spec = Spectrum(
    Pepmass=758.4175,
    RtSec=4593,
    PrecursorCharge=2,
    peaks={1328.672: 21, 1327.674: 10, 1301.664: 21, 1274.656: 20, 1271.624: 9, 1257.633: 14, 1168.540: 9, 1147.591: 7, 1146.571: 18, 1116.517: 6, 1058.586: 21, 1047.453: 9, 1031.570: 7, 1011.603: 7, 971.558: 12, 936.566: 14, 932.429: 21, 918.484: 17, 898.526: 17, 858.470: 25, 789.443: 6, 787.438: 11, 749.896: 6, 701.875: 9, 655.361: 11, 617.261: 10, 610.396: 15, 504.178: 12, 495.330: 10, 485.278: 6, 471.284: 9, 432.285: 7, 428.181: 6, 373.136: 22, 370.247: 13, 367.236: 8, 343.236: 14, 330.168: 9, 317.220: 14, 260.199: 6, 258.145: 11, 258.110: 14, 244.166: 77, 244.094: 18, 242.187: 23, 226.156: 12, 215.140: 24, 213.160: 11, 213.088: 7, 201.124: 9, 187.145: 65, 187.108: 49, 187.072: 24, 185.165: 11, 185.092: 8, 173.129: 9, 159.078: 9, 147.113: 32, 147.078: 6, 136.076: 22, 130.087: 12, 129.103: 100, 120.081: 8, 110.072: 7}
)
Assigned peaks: 147.113 = y1 | 260.199 = y2 | 432.285 = y4 | 789.443 = y7 | 918.484 = y8 | 1031.570 = y9 | 1274.656 = y11 | 701.875 = y12(2+) | 242.187 = b2 | 370.247 = b3 | 485.278 = b4 | 129.103 = y1-H2O | 130.087 = y1-NH3 | 343.236 = y3-H2O | 1257.633 = y11-NH3 | 749.896 = prec-NH3(2+)
Hits:
  LKQDIEELDATLK, probability 90%
PTMs: none | Bonds covered: 9 of 12 | Species: Nematostella vectensis | Observed mass: 1514.820 Da | Cleavage: one end was not made by the enzyme | Residues whose order the peaks leave open: E7-D9, A10-T11

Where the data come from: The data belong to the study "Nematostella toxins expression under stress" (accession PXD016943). Organism(s): Nematostella vectensis. Experimental condition: material: whole polyps (3 females pooled); strain: North Carolina population; treatment: control (20 °C, normal conditions). Digestion of the proteins employed trypsin. Data were collected with HCD fragmentation on Q Exactive.